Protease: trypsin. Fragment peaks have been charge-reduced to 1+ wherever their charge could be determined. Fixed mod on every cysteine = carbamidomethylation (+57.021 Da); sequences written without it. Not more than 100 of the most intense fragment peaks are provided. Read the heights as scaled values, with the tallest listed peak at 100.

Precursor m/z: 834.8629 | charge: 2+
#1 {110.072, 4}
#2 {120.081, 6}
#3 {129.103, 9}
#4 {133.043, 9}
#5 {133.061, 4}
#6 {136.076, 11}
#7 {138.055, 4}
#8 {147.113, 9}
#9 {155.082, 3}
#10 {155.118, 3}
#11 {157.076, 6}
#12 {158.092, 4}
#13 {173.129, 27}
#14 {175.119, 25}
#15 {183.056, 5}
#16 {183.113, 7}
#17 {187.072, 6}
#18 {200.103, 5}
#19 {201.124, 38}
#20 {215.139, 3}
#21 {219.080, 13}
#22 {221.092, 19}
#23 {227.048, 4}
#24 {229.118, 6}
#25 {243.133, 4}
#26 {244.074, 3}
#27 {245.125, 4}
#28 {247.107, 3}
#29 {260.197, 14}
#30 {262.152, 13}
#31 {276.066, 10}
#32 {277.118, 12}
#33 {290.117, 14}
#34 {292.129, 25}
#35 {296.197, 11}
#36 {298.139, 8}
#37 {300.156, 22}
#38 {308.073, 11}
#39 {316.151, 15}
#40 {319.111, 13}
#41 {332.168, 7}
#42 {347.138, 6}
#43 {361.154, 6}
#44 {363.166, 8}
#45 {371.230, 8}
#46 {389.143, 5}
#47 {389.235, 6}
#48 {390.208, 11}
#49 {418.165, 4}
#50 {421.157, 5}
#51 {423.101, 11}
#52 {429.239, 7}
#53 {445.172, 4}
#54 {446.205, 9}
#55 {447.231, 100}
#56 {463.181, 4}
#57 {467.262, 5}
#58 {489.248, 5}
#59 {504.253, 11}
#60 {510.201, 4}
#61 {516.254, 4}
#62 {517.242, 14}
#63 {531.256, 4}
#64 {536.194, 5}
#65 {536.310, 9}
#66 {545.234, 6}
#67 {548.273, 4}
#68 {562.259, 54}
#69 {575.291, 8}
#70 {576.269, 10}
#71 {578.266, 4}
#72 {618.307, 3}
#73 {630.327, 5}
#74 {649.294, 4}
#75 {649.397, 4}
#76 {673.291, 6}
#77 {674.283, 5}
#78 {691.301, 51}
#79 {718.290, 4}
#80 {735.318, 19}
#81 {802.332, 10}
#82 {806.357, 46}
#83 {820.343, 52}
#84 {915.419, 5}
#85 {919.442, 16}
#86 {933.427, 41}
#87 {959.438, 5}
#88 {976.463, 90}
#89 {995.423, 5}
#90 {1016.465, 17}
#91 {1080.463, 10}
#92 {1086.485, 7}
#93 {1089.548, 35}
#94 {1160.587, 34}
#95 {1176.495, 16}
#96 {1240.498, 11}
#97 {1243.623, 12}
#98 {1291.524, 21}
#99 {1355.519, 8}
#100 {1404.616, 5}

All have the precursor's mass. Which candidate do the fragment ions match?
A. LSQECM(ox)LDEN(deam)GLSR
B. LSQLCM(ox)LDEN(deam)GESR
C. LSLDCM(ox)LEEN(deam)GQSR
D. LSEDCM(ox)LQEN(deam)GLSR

LSLDCM(ox)LEEN(deam)GQSR, listed as C. Per candidate, the matched b and y ions number 3 for A, 3 for B, 13 for C and 3 for D.

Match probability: 0.99
Fragment ions: immonium C(cam) 133.043, y1-NH3 158.092, a2 173.129, y1 175.119, b2-H2O 183.113, b2 201.124, y2-NH3 245.125, y2 262.152, b3-H2O 296.197, internal-SLD-H2O 298.139, internal-SLD 316.151, y3 390.208, internal-CM(ox)L 421.157, internal-DCM(ox) 423.101, b4 429.239, y4 447.231, y5-NH3 545.234, y5 562.259, y6-H2O 673.291, y6 691.301, b6-H2O 718.290, y7-H2O 802.332, y7 820.343, y8-H2O 915.419, y8 933.427, y9-CH4SO 1016.465, y9 1080.463, y10-CH4SO 1176.495, y10 1240.498, y11-CH4SO 1291.524, y11 1355.519, y12-CH4SO 1404.616